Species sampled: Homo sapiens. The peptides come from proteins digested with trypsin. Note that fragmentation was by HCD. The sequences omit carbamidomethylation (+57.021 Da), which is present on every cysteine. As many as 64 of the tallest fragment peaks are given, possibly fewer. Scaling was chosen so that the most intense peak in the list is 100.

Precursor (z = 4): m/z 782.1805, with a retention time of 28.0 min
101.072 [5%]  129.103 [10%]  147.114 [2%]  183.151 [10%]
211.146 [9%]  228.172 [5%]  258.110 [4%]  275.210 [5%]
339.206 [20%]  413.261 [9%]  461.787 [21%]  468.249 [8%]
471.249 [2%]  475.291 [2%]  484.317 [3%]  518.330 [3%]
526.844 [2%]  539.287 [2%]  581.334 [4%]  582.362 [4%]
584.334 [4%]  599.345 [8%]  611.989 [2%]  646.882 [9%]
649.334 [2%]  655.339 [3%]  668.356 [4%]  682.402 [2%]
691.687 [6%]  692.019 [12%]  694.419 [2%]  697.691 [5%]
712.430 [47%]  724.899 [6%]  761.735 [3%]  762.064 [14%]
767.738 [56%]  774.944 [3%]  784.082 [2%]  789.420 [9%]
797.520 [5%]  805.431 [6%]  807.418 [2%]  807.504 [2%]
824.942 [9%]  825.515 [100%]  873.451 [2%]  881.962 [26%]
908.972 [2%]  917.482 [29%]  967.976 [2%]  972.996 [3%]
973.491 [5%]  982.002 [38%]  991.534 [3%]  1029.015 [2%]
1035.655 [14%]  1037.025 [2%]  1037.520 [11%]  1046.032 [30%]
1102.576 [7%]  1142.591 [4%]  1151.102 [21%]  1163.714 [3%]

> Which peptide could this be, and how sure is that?
KLELDILPLQEANAELSEKSGMLQAEKK
Match probability: 99%
Other possibilities: none

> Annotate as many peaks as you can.
825.515 -> b7; 767.738 -> y21+++; 712.430 -> b6; 982.002 -> y18++; 1046.032 -> y19++; 917.482 -> y17++; 881.962 -> y16++; 461.787 -> b8++; 1151.102 -> y21++; 339.206 -> internal PLQ; 1035.655 -> b9; 1037.520 -> y19-NH3++; 129.103 -> y1-H2O; 183.151 -> internal LP-CO; 824.942 -> y15++; 646.882 -> b11++; 789.420 -> y14++; 413.261 -> b7++; 211.146 -> internal LP; 599.345 -> b5; 468.249 -> internal PLQE; 1102.576 -> y20++; 724.899 -> y13++; 805.431 -> y22+++; 697.691 -> y19+++; 101.072 -> Q immonium; 797.520 -> a7; 275.210 -> y2; 973.491 -> y18-NH3++; 258.110 -> internal QE; 582.362 -> b10++; 1142.591 -> y21-NH3++; 581.334 -> b5-H2O; 668.356 -> y12++; 484.317 -> b4; 972.996 -> y18-H2O++; 774.944 -> b14++; 518.330 -> b9++; 991.534 -> y9; 1163.714 -> b10; 694.419 -> b6-H2O; 807.504 -> b7-H2O; 471.249 -> internal LELD; 147.114 -> y1; 682.402 -> b12++; 873.451 -> y16-NH3++; 1037.025 -> y19-H2O++; 539.287 -> internal PLQEA; 475.291 -> y4; 611.989 -> y17+++; 908.972 -> y17-NH3++

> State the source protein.
Nucleoprotein TPR (TPR, P12270), residues 1299 to 1326.

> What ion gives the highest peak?
m/z 825.515 is b7: the first 7 residues (KLELDIL), charge 1+.